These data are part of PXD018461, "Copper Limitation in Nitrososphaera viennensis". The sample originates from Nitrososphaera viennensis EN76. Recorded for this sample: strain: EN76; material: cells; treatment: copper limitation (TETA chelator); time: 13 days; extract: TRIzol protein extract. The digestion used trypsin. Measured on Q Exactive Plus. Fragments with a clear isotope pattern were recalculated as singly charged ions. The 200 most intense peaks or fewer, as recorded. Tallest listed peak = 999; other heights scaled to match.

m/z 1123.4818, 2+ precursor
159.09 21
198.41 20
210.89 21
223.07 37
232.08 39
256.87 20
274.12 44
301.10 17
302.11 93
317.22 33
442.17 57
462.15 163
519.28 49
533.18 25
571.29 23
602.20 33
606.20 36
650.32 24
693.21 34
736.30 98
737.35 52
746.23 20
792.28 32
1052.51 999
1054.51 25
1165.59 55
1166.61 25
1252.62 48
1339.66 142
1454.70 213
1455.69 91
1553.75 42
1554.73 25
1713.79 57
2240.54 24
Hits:
1) DWC[Carbamidomethyl]AC[Carbamidomethyl]VDSSIPAFSMSDGIK (prob. 99%)
Chemical formula: C95H144N24O33S3
Calculated mass: 2244.9490 Da
Error: +0.0 ppm
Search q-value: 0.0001
From protein: Uncharacterized protein (NVIE_028100, A0A060HPL9)
Order not shown by the fragments: D1-W2, P11-F13, S16-D17, G18-K20
Explained peaks: 317.22 y3+ | 519.28 y5+ | 650.32 y6+ | 737.35 y7+ | 1052.51 y10+ | 1165.59 y11+ | 1252.62 y12+ | 1339.66 y13+ | 1454.70 y14+ | 1553.75 y15+ | 1713.79 y16+ | 302.11 b2+ | 462.15 b3+ | 533.18 b4+ | 693.21 b5+ | 792.28 b6+ | 274.12 a2+ | 232.08 internal C[Carbamidomethyl]A | 159.09 imm(W) | 1455.69 y14+ iso1